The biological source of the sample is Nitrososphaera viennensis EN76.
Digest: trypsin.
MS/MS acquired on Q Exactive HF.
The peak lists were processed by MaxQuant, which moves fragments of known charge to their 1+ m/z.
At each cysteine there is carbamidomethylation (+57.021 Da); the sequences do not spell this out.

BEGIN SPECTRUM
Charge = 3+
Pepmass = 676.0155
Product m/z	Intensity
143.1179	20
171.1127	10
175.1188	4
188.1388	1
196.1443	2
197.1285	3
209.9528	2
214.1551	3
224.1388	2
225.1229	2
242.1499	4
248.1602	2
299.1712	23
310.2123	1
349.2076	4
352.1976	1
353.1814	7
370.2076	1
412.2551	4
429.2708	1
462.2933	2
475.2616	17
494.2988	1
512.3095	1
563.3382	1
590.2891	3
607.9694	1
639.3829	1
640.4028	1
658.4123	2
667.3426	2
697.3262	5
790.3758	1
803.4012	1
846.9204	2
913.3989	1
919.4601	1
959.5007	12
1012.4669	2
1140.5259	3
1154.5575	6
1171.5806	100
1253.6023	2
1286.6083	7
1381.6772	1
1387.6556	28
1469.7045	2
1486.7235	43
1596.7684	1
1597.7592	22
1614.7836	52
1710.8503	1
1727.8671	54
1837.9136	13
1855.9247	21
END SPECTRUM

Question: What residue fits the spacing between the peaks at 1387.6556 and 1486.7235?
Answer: Subtraction gives 99.0679, which matches the residue mass of valine (V) (99.0684).

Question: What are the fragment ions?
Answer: 175.12 y1 +R, 475.26 y4 +TAQ, 590.29 y5 +D, 803.40 y7 +NV, 959.50 y8 +R, 1171.58 y10 +PD, 1286.61 y11 +D, 1387.66 y12 +T, 1486.72 y13 +V, 1614.78 y14 +Q, 1727.87 y15 +L, 1855.92 y16 +Q, 171.11 b2 +GI, 299.17 b3 +Q, 412.26 b4 +L, 639.38 b6 +QV, 1154.56 y10-NH3, 1469.70 y13-NH3, 1596.77 y14-H2O, 1597.76 y14-NH3, 1710.85 y15-NH3, 1837.91 y16-H2O, 919.46 y16-H2O(2+), 143.12 a2, 214.16 int(IQ-CO), 242.15 int(IQ), 370.21 int(QLQ), 697.33 int(PDRNVD)

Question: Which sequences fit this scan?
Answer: GIQLQVTDPDRNVDTAQR - 99%

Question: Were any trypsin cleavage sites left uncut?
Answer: The missed-cleavage count is 1, with no cut after R11.

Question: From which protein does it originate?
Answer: Uncharacterized protein (NVIE_016740, A0A060HS03), residues 344 to 361.

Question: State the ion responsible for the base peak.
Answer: m/z 1171.5806 is identified as y10, representing the last 10 residues (PDRNVDTAQR), charge 1+.